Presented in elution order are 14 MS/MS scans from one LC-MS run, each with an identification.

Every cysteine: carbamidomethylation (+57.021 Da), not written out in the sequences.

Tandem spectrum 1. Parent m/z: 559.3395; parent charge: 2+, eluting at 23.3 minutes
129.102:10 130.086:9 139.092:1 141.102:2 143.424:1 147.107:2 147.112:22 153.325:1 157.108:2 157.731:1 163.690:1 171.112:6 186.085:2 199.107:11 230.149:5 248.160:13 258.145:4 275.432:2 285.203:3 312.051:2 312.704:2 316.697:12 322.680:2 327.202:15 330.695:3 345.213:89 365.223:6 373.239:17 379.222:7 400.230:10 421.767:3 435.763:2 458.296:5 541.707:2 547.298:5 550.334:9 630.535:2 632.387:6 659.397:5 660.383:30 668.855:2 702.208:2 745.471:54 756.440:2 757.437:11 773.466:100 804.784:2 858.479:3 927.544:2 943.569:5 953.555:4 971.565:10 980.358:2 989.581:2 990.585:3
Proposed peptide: RKDFIIPTK
Estimated probability: 0.99
Precursor mass error: -1.0 ppm
Intensity explained: 80%
Matched peaks:
129.102 10 y1-H2O
130.086 9 y1-NH3
139.092 1 n/a
141.102 2 n/a
143.424 1 n/a
147.107 2 n/a
147.112 22 y1
153.325 1 n/a
157.108 2 n/a
157.731 1 n/a
163.690 1 n/a
171.112 6 int(PT-CO)
186.085 2 n/a
199.107 11 int(PT)
230.149 5 y2-H2O
248.160 13 y2
258.145 4 n/a
275.432 2 n/a
285.203 3 b2
312.051 2 n/a
312.704 2 n/a
316.697 12 n/a
322.680 2 n/a
327.202 15 y3-H2O
330.695 3 b5++
345.213 89 y3
365.223 6 n/a
373.239 17 n/a
379.222 7 n/a
400.230 10 b3
421.767 3 n/a
435.763 2 b7++
458.296 5 y4
541.707 2 n/a
547.298 5 b4
550.334 9 prec-H2O++
630.535 2 n/a
632.387 6 a5
659.397 5 n/a
660.383 30 b5
668.855 2 n/a
702.208 2 n/a
745.471 54 a6
756.440 2 b6-NH3
757.437 11 n/a
773.466 100 b6
804.784 2 n/a
858.479 3 n/a
927.544 2 n/a
943.569 5 y8-H2O
953.555 4 b8-H2O
971.565 10 b8
980.358 2 n/a
989.581 2 n/a
990.585 3 n/a

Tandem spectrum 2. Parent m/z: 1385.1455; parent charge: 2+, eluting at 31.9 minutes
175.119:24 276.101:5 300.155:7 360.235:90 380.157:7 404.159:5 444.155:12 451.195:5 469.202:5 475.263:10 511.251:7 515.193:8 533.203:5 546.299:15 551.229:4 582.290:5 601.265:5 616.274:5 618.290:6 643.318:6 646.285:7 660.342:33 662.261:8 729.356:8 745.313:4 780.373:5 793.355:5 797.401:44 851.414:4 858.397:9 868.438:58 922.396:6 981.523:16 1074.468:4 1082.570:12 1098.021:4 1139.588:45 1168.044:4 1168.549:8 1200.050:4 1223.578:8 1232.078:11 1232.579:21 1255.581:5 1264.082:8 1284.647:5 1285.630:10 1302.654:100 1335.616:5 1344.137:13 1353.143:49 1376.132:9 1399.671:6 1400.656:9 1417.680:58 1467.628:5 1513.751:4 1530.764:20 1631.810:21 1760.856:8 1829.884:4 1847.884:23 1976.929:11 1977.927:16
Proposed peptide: IEGAGM(ox)AFESETIDYGTIAHNADGKR
Estimated probability: 0.99
Precursor mass error: +1.9 ppm
Intensity explained: 89%
Matched peaks:
175.119 24 y1
276.101 5 int(AGM(ox))
300.155 7 b3
360.235 90 y3
380.157 7 n/a
404.159 5 n/a
444.155 12 n/a
451.195 5 n/a
469.202 5 n/a
475.263 10 y4
511.251 7 b6-CH4SO
515.193 8 n/a
533.203 5 n/a
546.299 15 y5
551.229 4 n/a
582.290 5 b7-CH4SO
601.265 5 n/a
616.274 5 n/a
618.290 6 a7
643.318 6 y6-NH3
646.285 7 b7
660.342 33 y6
662.261 8 n/a
729.356 8 b8-CH4SO
745.313 4 n/a
780.373 5 y7-NH3
793.355 5 b8
797.401 44 y7
851.414 4 y8-NH3
858.397 9 b9-CH4SO
868.438 58 y8
922.396 6 b9
981.523 16 y9
1074.468 4 b11-CH4SO
1082.570 12 y10
1098.021 4 y20++
1139.588 45 y11
1168.044 4 y22-CH4SO++
1168.549 8 y22-CH4SO++ iso1
1200.050 4 y22++
1223.578 8 n/a
1232.078 11 y24-CH4SO++
1232.579 21 y24-CH4SO++ iso1
1255.581 5 n/a
1264.082 8 y24++
1284.647 5 y12-H2O
1285.630 10 y12-NH3
1302.654 100 y12
1335.616 5 n/a
1344.137 13 n/a
1353.143 49 prec-CH4SO++
1376.132 9 prec-H2O++
1399.671 6 y13-H2O
1400.656 9 y13-NH3
1417.680 58 y13
1467.628 5 b14
1513.751 4 y14-NH3
1530.764 20 y14
1631.810 21 y15
1760.856 8 y16
1829.884 4 y17-H2O
1847.884 23 y17
1976.929 11 y18
1977.927 16 y18 iso1

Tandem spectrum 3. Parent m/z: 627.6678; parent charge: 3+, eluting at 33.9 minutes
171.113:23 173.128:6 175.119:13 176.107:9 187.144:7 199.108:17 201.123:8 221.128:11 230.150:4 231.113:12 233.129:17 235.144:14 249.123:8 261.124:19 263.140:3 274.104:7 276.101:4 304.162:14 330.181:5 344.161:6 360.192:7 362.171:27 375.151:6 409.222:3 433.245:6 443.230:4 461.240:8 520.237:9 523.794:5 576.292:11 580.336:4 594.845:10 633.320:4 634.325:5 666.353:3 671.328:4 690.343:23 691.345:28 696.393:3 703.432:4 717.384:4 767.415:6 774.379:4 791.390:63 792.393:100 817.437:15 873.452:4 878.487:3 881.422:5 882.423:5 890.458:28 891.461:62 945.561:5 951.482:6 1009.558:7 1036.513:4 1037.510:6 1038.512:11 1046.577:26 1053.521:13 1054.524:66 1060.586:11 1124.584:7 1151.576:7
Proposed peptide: FTVTTGDIPAHFAFKTK
Estimated probability: 0.90
Precursor mass error: -0.9 ppm
Intensity explained: 10%
Matched peaks:
171.113 23 n/a
173.128 6 n/a
175.119 13 n/a
176.107 9 n/a
187.144 7 n/a
199.108 17 n/a
201.123 8 n/a
221.128 11 a2
230.150 4 y2-H2O
231.113 12 b2-H2O
233.129 17 n/a
235.144 14 n/a
249.123 8 b2
261.124 19 n/a
263.140 3 n/a
274.104 7 n/a
276.101 4 n/a
304.162 14 n/a
330.181 5 b3-H2O
344.161 6 n/a
360.192 7 n/a
362.171 27 n/a
375.151 6 n/a
409.222 3 n/a
433.245 6 n/a
443.230 4 n/a
461.240 8 n/a
520.237 9 n/a
523.794 5 y9++
576.292 11 n/a
580.336 4 y10++
594.845 10 n/a
633.320 4 n/a
634.325 5 n/a
666.353 3 y12++
671.328 4 n/a
690.343 23 n/a
691.345 28 n/a
696.393 3 n/a
703.432 4 n/a
717.384 4 n/a
767.415 6 y14++
774.379 4 n/a
791.390 63 n/a
792.393 100 n/a
817.437 15 n/a
873.452 4 n/a
878.487 3 y7
881.422 5 n/a
882.423 5 n/a
890.458 28 n/a
891.461 62 n/a
945.561 5 n/a
951.482 6 n/a
1009.558 7 n/a
1036.513 4 n/a
1037.510 6 n/a
1038.512 11 n/a
1046.577 26 y9
1053.521 13 n/a
1054.524 66 n/a
1060.586 11 n/a
1124.584 7 n/a
1151.576 7 n/a

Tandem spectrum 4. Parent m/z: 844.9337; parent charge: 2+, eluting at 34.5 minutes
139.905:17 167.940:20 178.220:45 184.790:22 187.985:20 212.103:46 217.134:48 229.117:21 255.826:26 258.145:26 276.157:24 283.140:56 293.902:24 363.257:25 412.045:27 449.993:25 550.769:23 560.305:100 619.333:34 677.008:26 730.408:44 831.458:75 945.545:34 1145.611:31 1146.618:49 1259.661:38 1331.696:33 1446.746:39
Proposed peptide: FPNANSNITGIGNLEK
Estimated probability: 0.90
Precursor mass error: -0.1 ppm
Intensity explained: 44%
Matched peaks:
139.905 17 n/a
167.940 20 n/a
178.220 45 n/a
184.790 22 n/a
187.985 20 n/a
212.103 46 n/a
217.134 48 a2
229.117 21 n/a
255.826 26 n/a
258.145 26 y2-H2O
276.157 24 y2
283.140 56 int(PNA)
293.902 24 n/a
363.257 25 n/a
412.045 27 n/a
449.993 25 n/a
550.769 23 n/a
560.305 100 y5
619.333 34 n/a
677.008 26 n/a
730.408 44 y7
831.458 75 y8
945.545 34 n/a
1145.611 31 y11
1146.618 49 n/a
1259.661 38 y12
1331.696 33 n/a
1446.746 39 n/a

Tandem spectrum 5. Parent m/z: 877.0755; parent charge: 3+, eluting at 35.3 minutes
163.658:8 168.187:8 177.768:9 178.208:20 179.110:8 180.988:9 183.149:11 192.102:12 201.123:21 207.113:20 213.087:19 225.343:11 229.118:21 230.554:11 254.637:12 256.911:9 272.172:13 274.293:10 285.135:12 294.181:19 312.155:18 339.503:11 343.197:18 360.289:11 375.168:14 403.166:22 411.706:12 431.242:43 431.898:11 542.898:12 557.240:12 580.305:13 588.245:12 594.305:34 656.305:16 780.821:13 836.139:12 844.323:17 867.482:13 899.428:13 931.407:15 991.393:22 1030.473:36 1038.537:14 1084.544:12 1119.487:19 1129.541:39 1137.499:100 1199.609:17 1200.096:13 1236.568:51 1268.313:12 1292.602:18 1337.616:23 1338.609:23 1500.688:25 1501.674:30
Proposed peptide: VKDMPDVGGMVYTVGNEQDYHFK
Estimated probability: 0.90
Precursor mass error: +2.2 ppm
Intensity explained: 53%
Matched peaks:
163.658 8 n/a
168.187 8 n/a
177.768 9 n/a
178.208 20 n/a
179.110 8 n/a
180.988 9 n/a
183.149 11 n/a
192.102 12 n/a
201.123 21 int(TV)
207.113 20 n/a
213.087 19 int(PD)
225.343 11 n/a
229.118 21 n/a
230.554 11 n/a
254.637 12 n/a
256.911 9 n/a
272.172 13 n/a
274.293 10 n/a
285.135 12 int(HF)
294.181 19 y2
312.155 18 int(PDV)
339.503 11 n/a
343.197 18 b3
360.289 11 n/a
375.168 14 int(KDM)
403.166 22 n/a
411.706 12 n/a
431.242 43 y3
431.898 11 n/a
542.898 12 n/a
557.240 12 int(PDVGGM)
580.305 13 n/a
588.245 12 n/a
594.305 34 y4
656.305 16 n/a
780.821 13 n/a
836.139 12 n/a
844.323 17 n/a
867.482 13 n/a
899.428 13 b9
931.407 15 n/a
991.393 22 n/a
1030.473 36 b10
1038.537 14 n/a
1084.544 12 n/a
1119.487 19 y9-H2O
1129.541 39 b11
1137.499 100 y9
1199.609 17 n/a
1200.096 13 n/a
1236.568 51 y10
1268.313 12 n/a
1292.602 18 b12
1337.616 23 y11
1338.609 23 y11 iso1
1500.688 25 y12
1501.674 30 n/a

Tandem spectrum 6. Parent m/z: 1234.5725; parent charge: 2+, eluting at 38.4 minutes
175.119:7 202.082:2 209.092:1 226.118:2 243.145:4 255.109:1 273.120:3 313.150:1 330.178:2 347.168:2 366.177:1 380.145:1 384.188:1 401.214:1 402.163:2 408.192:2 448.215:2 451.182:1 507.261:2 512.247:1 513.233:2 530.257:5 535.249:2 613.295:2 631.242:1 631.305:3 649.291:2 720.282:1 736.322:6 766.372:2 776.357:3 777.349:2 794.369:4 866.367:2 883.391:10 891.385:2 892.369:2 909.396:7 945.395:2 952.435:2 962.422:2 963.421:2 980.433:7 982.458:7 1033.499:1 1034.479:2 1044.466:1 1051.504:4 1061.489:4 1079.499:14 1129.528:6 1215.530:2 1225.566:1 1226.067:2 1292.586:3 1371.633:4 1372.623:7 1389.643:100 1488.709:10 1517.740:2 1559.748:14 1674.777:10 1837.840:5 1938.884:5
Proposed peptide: KNSAETYDAVPYFVFSNSTGDR
Estimated probability: 0.99
Precursor mass error: +0.5 ppm
Intensity explained: 94%
Matched peaks:
175.119 7 y1
202.082 2 int(NS)
209.092 1 n/a
226.118 2 b2-NH3
243.145 4 b2
255.109 1 n/a
273.120 3 y2-NH3
313.150 1 b3-NH3
330.178 2 b3
347.168 2 y3
366.177 1 n/a
380.145 1 int(TYD)
384.188 1 b4-NH3
401.214 1 b4
402.163 2 int(NSAE)
408.192 2 int(PYF)
448.215 2 y4
451.182 1 int(TYDA)
507.261 2 int(VPYF)
512.247 1 b5-H2O
513.233 2 b5-NH3
530.257 5 b5
535.249 2 y5
613.295 2 b6-H2O
631.242 1 n/a
631.305 3 b6
649.291 2 y6
720.282 1 n/a
736.322 6 y7
766.372 2 a7
776.357 3 b7-H2O
777.349 2 n/a
794.369 4 b7
866.367 2 y8-NH3
883.391 10 y8
891.385 2 b8-H2O
892.369 2 b8-NH3
909.396 7 b8
945.395 2 n/a
952.435 2 a9
962.422 2 b9-H2O
963.421 2 b9-H2O iso1
980.433 7 b9
982.458 7 y9
1033.499 1 n/a
1034.479 2 n/a
1044.466 1 n/a
1051.504 4 a10
1061.489 4 b19++
1079.499 14 b10
1129.528 6 y10
1215.530 2 n/a
1225.566 1 prec-H2O++
1226.067 2 prec-NH3++
1292.586 3 y11
1371.633 4 y12-H2O
1372.623 7 y12-NH3
1389.643 100 y12
1488.709 10 y13
1517.740 2 n/a
1559.748 14 y14
1674.777 10 y15
1837.840 5 y16
1938.884 5 y17

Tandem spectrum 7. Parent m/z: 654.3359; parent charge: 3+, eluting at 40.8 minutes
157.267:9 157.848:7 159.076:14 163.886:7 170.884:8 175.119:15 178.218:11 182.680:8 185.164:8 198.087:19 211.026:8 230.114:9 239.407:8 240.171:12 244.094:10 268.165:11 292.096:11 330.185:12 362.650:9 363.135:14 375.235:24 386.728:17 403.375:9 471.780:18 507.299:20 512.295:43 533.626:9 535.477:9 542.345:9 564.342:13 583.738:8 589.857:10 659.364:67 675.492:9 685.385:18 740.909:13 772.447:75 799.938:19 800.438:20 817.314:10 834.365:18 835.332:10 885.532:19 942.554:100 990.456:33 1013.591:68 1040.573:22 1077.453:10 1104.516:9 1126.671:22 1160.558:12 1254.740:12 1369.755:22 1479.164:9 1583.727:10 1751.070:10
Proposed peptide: ASGM(ox)TQDQLAGILFHSLR
Estimated probability: 0.99
Precursor mass error: +1.1 ppm
Intensity explained: 68%
Matched peaks:
157.267 9 n/a
157.848 7 n/a
159.076 14 b2
163.886 7 n/a
170.884 8 n/a
175.119 15 y1
178.218 11 n/a
182.680 8 n/a
185.164 8 n/a
198.087 19 b3-H2O
211.026 8 n/a
230.114 9 int(TQ)
239.407 8 n/a
240.171 12 n/a
244.094 10 int(QD)
268.165 11 n/a
292.096 11 int(SGM(ox))
330.185 12 y5++
362.650 9 n/a
363.135 14 b4
375.235 24 y3
386.728 17 y6++
403.375 9 n/a
471.780 18 y8++
507.299 20 y9++
512.295 43 y4
533.626 9 n/a
535.477 9 n/a
542.345 9 n/a
564.342 13 n/a
583.738 8 n/a
589.857 10 n/a
659.364 67 y5
675.492 9 n/a
685.385 18 y12++
740.909 13 n/a
772.447 75 y6
799.938 19 y14++
800.438 20 y14++ iso1
817.314 10 b8-H2O
834.365 18 n/a
835.332 10 b8
885.532 19 y7
942.554 100 y8
990.456 33 n/a
1013.591 68 y9
1040.573 22 n/a
1077.453 10 n/a
1104.516 9 n/a
1126.671 22 y10
1160.558 12 n/a
1254.740 12 y11
1369.755 22 y12
1479.164 9 n/a
1583.727 10 n/a
1751.070 10 n/a

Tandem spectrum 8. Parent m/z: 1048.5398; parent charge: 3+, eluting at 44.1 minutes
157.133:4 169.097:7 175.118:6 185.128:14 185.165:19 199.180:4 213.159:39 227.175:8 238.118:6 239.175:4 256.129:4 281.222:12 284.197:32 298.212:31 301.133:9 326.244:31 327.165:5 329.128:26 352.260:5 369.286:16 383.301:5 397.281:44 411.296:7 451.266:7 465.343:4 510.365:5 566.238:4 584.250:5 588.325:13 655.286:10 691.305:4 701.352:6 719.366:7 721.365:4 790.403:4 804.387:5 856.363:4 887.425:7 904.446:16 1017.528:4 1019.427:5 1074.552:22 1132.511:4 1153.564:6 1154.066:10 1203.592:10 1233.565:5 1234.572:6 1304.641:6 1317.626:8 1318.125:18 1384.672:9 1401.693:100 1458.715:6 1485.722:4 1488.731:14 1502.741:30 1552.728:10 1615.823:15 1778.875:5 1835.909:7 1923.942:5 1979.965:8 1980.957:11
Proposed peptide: VLIALPACPSAAGSGYLTPTEGINAMHYLR
Estimated probability: 0.99
Precursor mass error: +1.0 ppm
Intensity explained: 80%
Matched peaks:
157.133 4 int(IA-CO)
169.097 7 int(PA)
175.118 6 y1
185.128 14 int(IA)
185.165 19 a2
199.180 4 int(LI-CO)
213.159 39 b2
227.175 8 int(LI)
238.118 6 int(PSA-H2O)
239.175 4 n/a
256.129 4 int(PSA)
281.222 12 n/a
284.197 32 n/a
298.212 31 int(LIA)
301.133 9 n/a
326.244 31 b3
327.165 5 int(PSAA)
329.128 26 int(PAC)
352.260 5 n/a
369.286 16 a4
383.301 5 n/a
397.281 44 b4
411.296 7 int(LIAL)
451.266 7 y3
465.343 4 n/a
510.365 5 b5
566.238 4 n/a
584.250 5 int(PACPSA)
588.325 13 y4
655.286 10 n/a
691.305 4 n/a
701.352 6 y12++
719.366 7 y5
721.365 4 n/a
790.403 4 y6
804.387 5 n/a
856.363 4 n/a
887.425 7 y7-NH3
904.446 16 y7
1017.528 4 y8
1019.427 5 n/a
1074.552 22 y9
1132.511 4 n/a
1153.564 6 y22++
1154.066 10 y22++ iso1
1203.592 10 y10
1233.565 5 n/a
1234.572 6 n/a
1304.641 6 y11
1317.626 8 y25++
1318.125 18 y25++ iso1
1384.672 9 y12-NH3
1401.693 100 y12
1458.715 6 n/a
1485.722 4 y13-NH3
1488.731 14 n/a
1502.741 30 y13
1552.728 10 n/a
1615.823 15 y14
1778.875 5 y15
1835.909 7 y16
1923.942 5 n/a
1979.965 8 y18
1980.957 11 y18 iso1

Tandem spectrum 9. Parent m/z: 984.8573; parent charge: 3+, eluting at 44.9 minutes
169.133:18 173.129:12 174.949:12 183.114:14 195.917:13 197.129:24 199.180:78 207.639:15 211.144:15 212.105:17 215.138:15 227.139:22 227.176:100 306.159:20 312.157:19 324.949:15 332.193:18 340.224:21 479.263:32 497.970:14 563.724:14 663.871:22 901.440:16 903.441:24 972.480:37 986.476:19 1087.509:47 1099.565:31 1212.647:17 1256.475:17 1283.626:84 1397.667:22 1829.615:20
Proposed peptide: ILLSDEKTTQLTLVNPVDATSSFFNAK
Estimated probability: 0.90
Precursor mass error: +0.3 ppm
Intensity explained: 61%
Matched peaks:
169.133 18 int(PV-CO)
173.129 12 n/a
174.949 12 n/a
183.114 14 n/a
195.917 13 n/a
197.129 24 int(PV)
199.180 78 a2
207.639 15 n/a
211.144 15 n/a
212.105 17 int(NP)
215.138 15 int(LT)
227.139 22 n/a
227.176 100 b2
306.159 20 n/a
312.157 19 int(PVD)
324.949 15 n/a
332.193 18 y3
340.224 21 n/a
479.263 32 y4
497.970 14 n/a
563.724 14 n/a
663.871 22 n/a
901.440 16 y8
903.441 24 n/a
972.480 37 y9
986.476 19 n/a
1087.509 47 y10
1099.565 31 n/a
1212.647 17 n/a
1256.475 17 n/a
1283.626 84 y12
1397.667 22 y13
1829.615 20 n/a

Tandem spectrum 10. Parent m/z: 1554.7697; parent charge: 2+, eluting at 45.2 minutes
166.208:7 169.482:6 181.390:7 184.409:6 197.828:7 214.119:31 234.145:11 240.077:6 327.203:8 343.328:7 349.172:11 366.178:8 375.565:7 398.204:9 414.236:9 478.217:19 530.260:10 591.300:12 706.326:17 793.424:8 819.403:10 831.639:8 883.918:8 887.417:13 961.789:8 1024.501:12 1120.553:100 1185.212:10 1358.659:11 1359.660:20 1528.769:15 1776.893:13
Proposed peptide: VNLSTNTVSSTLDFTGITHPGFLDIEDSK
Estimated probability: 0.90
Precursor mass error: -1.6 ppm
Intensity explained: 64%
Matched peaks:
166.208 7 n/a
169.482 6 n/a
181.390 7 n/a
184.409 6 n/a
197.828 7 n/a
214.119 31 b2
234.145 11 y2
240.077 6 n/a
327.203 8 b3
343.328 7 n/a
349.172 11 y3
366.178 8 n/a
375.565 7 n/a
398.204 9 n/a
414.236 9 b4
478.217 19 y4
530.260 10 int(PGFLD)
591.300 12 y5
706.326 17 y6
793.424 8 n/a
819.403 10 y7
831.639 8 n/a
883.918 8 n/a
887.417 13 n/a
961.789 8 n/a
1024.501 12 n/a
1120.553 100 y10
1185.212 10 n/a
1358.659 11 y12
1359.660 20 n/a
1528.769 15 y14
1776.893 13 y16

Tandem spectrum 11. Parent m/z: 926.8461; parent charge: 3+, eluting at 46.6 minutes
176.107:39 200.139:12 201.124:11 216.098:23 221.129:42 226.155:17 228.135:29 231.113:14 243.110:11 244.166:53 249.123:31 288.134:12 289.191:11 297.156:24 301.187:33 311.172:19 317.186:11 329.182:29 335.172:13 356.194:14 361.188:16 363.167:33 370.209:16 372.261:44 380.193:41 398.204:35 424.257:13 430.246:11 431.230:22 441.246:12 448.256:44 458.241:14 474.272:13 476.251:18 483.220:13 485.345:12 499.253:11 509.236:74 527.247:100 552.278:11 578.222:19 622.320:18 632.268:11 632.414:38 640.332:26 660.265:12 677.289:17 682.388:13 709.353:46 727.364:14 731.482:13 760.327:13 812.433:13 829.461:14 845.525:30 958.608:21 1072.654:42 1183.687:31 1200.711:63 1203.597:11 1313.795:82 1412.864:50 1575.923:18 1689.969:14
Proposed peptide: FTGGILTVGDQNYVIQNINVFIKPK
Estimated probability: 0.99
Precursor mass error: +1.8 ppm
Intensity explained: 57%
Matched peaks:
176.107 39 n/a
200.139 12 int(NI-CO)
201.124 11 int(TV)
216.098 23 int(TGG)
221.129 42 a2
226.155 17 y2-H2O
228.135 29 int(NI)
231.113 14 b2-H2O
243.110 11 int(QN)
244.166 53 y2
249.123 31 b2
288.134 12 b3-H2O
289.191 11 n/a
297.156 24 n/a
301.187 33 n/a
311.172 19 n/a
317.186 11 n/a
329.182 29 int(TGGI)
335.172 13 a4
356.194 14 int(IQN)
361.188 16 int(NVF)
363.167 33 b4
370.209 16 n/a
372.261 44 y3
380.193 41 n/a
398.204 35 n/a
424.257 13 n/a
430.246 11 n/a
431.230 22 n/a
441.246 12 int(NINV)
448.256 44 a5
458.241 14 b5-H2O
474.272 13 int(INVF)
476.251 18 b5
483.220 13 n/a
485.345 12 y4
499.253 11 n/a
509.236 74 n/a
527.247 100 n/a
552.278 11 n/a
578.222 19 n/a
622.320 18 n/a
632.268 11 n/a
632.414 38 y5
640.332 26 n/a
660.265 12 n/a
677.289 17 n/a
682.388 13 n/a
709.353 46 n/a
727.364 14 n/a
731.482 13 y6
760.327 13 n/a
812.433 13 n/a
829.461 14 n/a
845.525 30 y7
958.608 21 y8
1072.654 42 y9
1183.687 31 y10-NH3
1200.711 63 y10
1203.597 11 b12
1313.795 82 y11
1412.864 50 y12
1575.923 18 y13
1689.969 14 y14

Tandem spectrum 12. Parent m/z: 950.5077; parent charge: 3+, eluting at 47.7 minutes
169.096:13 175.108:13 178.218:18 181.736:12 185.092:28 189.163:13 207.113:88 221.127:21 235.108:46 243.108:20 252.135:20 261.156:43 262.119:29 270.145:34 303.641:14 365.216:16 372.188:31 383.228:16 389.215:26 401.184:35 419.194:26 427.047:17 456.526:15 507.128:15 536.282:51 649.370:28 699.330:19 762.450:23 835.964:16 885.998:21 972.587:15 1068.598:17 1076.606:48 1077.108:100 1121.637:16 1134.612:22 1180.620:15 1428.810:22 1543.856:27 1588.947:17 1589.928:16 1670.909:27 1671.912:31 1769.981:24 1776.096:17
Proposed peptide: AYTTFNPATLVQNWNRPILIFQGGK
Estimated probability: 0.90
Precursor mass error: -0.4 ppm
Intensity explained: 66%
Matched peaks:
169.096 13 int(PA)
175.108 13 n/a
178.218 18 n/a
181.736 12 n/a
185.092 28 n/a
189.163 13 n/a
207.113 88 a2
221.127 21 n/a
235.108 46 b2
243.108 20 int(QN)
252.135 20 int(PAT-H2O)
261.156 43 y3
262.119 29 int(FN)
270.145 34 int(PAT)
303.641 14 n/a
365.216 16 n/a
372.188 31 y4-NH3
383.228 16 int(PATL)
389.215 26 y4
401.184 35 n/a
419.194 26 b4-H2O
427.047 17 n/a
456.526 15 n/a
507.128 15 n/a
536.282 51 y5
649.370 28 y6
699.330 19 n/a
762.450 23 y7
835.964 16 y14++
885.998 21 n/a
972.587 15 y9
1068.598 17 n/a
1076.606 48 y19++
1077.108 100 y19++ iso1
1121.637 16 n/a
1134.612 22 n/a
1180.620 15 n/a
1428.810 22 y12
1543.856 27 n/a
1588.947 17 n/a
1589.928 16 n/a
1670.909 27 y14
1671.912 31 y14 iso1
1769.981 24 y15
1776.096 17 n/a

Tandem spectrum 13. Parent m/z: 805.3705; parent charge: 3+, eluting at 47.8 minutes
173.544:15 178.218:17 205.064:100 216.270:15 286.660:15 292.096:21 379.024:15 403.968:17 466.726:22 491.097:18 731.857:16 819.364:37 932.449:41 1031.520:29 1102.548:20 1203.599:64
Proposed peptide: M(ox)GSPEDFGNFITAVIHEGSFDK
Estimated probability: 0.90
Precursor mass error: +0.0 ppm
Intensity explained: 72%
Matched peaks:
173.544 15 n/a
178.218 17 n/a
205.064 100 b2
216.270 15 n/a
286.660 15 n/a
292.096 21 b3
379.024 15 n/a
403.968 17 n/a
466.726 22 y8++
491.097 18 n/a
731.857 16 n/a
819.364 37 y7
932.449 41 y8
1031.520 29 y9
1102.548 20 y10
1203.599 64 y11

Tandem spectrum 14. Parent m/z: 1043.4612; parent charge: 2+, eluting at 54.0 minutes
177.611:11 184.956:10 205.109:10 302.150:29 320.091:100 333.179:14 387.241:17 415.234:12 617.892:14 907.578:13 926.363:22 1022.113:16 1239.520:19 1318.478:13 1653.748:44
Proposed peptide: DGM(ox)IPGFIEALDMMTDGEK
Estimated probability: 0.90
Precursor mass error: -1.3 ppm
Intensity explained: 70%
Matched peaks:
177.611 11 n/a
184.956 10 n/a
205.109 10 n/a
302.150 29 int(PGF)
320.091 100 b3
333.179 14 y3
387.241 17 n/a
415.234 12 int(IPGF)
617.892 14 n/a
907.578 13 n/a
926.363 22 y8
1022.113 16 n/a
1239.520 19 y11
1318.478 13 n/a
1653.748 44 y15

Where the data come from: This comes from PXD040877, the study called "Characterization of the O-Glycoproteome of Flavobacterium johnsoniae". Taxon: Flavobacterium johnsoniae UW101. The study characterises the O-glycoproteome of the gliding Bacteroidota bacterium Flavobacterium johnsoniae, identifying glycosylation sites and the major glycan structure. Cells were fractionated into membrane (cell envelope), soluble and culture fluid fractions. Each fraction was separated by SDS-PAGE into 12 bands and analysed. Sample conditions: strain: UW101; extract: SDS-PAGE gel bands, trypsin digest. Digested with trypsin. What were the spectra measured on? Orbitrap Fusion Lumos.